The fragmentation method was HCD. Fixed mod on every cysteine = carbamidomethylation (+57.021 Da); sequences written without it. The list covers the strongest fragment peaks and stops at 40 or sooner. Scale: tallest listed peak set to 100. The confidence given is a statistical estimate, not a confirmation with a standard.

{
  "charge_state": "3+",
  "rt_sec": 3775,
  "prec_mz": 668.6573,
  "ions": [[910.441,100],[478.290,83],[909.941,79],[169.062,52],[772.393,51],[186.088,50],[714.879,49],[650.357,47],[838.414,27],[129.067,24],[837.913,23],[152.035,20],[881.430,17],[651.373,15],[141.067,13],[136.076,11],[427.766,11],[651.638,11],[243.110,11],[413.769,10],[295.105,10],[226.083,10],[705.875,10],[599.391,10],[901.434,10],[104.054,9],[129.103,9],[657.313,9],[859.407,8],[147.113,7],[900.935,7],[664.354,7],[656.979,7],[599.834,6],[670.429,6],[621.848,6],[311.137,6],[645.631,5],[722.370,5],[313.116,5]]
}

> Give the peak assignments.
599.39 [y5+] | 670.43 [y6+] | 413.77 [y7++] | 478.29 [y8++] | 621.85 [y11++] | 650.36 [y12++] | 714.88 [y13++] | 772.39 [y14++] | 837.91 [y15++] | 881.43 [y16++] | 909.94 [y17++] | 186.09 [b2+] | 243.11 [b3+] | 705.88 [y13-H2O++] | 900.94 [y17-H2O++] | 901.43 [y17-NH3++] | 169.06 [b2-NH3+] | 226.08 [b3-NH3+] | 313.12 [b4-NH3+] | 104.05 [imm M] | 838.41 [y15++ 13C] | 910.44 [y17++ 13C]

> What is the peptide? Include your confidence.
GQGSMDEGTADERAPLIRT, probability 0.99

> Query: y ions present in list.
y5, y6, y7, y8, y11, y12, y13, y14, y15, y16 and y17.

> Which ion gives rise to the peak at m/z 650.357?
What appears at m/z 650.357 is y12++, namely the last 12 residues (GTADERAPLIRT), charge 2+.